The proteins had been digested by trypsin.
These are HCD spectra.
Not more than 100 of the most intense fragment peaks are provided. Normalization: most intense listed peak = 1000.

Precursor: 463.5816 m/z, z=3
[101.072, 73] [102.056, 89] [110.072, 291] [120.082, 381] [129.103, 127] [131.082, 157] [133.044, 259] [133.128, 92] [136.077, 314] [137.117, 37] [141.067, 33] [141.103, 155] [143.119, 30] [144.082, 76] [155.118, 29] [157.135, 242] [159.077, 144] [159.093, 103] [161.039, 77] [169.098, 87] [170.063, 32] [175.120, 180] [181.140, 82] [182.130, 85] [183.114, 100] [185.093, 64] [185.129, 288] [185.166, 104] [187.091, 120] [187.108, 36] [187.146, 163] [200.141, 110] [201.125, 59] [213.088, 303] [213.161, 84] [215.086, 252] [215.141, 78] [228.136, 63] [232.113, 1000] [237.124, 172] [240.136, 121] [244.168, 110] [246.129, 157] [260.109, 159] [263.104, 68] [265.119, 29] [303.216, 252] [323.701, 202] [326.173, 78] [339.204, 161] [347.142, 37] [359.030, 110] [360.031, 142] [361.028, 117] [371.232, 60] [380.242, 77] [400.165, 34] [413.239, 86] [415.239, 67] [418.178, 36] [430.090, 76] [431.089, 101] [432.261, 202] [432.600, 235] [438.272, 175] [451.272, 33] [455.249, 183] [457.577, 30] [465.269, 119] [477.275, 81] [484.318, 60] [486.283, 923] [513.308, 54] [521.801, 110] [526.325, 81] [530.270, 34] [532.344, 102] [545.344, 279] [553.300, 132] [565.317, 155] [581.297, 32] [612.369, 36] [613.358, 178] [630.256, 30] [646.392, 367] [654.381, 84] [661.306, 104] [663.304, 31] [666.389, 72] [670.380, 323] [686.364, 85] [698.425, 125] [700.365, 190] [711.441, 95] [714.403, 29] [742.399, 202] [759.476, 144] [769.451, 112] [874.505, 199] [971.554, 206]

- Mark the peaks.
  y1 at 175.120; y2 at 303.216; y3 at 432.261; y4 at 545.344; y5 at 646.392; y5²⁺ at 323.701; y6 at 759.476; y6²⁺ at 380.242; y7 at 874.505; y8 at 971.554; y8²⁺ at 486.283; y9²⁺ at 521.801; y10²⁺ at 565.317; b2 at 260.109; b3 at 347.142; b4 at 418.178; b6 at 630.256; y8-H2O²⁺ at 477.275; b4-H2O at 400.165; a1 at 133.044; a2 at 232.113; precursor-H2O³⁺ at 457.577; int PDL at 326.173; int IEK at 371.232; immonium E at 102.056

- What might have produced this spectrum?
  * C[+57.0215]VSAPDLTIEKR - confident

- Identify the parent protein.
  E3 ubiquitin-protein ligase RNF169 (RNF169, Q8NCN4), residues 337 to 348.

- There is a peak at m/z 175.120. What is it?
  Ion: y1. m/z: 175.120. Corresponds to the last residue (R), charge 1+.

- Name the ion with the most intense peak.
  Peak m/z 232.113 -> a2: the first 2 residues (CV), charge 1+, minus CO.

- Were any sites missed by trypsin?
  1 in total, after K11.